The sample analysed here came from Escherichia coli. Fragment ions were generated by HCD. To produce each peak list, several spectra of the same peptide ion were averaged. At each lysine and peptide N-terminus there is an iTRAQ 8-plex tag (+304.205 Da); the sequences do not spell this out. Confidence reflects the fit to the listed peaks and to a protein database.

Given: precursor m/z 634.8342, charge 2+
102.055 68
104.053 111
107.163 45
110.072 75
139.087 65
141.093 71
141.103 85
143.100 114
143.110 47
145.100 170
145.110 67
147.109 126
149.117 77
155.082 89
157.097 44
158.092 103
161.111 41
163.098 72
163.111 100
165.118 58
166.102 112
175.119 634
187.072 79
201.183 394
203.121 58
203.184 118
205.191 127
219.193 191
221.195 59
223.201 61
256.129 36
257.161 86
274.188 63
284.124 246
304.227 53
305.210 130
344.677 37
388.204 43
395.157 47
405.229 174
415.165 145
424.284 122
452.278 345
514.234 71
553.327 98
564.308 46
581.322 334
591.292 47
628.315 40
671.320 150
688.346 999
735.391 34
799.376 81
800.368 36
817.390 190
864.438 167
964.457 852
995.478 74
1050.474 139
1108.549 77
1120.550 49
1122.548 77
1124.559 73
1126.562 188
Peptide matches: {"FEPGEMVR": "99%"}
Modifications: only the fixed ones
Monoisotopic mass: 1267.6538 Da
Explained intensity: 54%
Cleavages seen: 7 of 7
Protein match: Transcription termination/antitermination protein NusG (nusG, P0AFG0)
Peak annotations:
  102.055 imm. E
  104.053 imm. M
  155.082 int PG
  158.092 y1-NH3
  175.119 y1
  187.072 int GE
  257.161 y2-NH3
  274.188 y2
  284.124 int EPG
  305.210 intact tag
  344.677 y6^2+
  388.204 y3-NH3
  405.229 y3
  415.165 int PGEM
  424.284 a1
  452.278 b1
  514.234 int PGEMV
  553.327 a2
  581.322 b2
  591.292 y5
  671.320 y6-NH3
  688.346 y6
  735.391 b4
  799.376 y7-H2O
  800.368 y7-NH3
  817.390 y7
  864.438 b5
  995.478 b6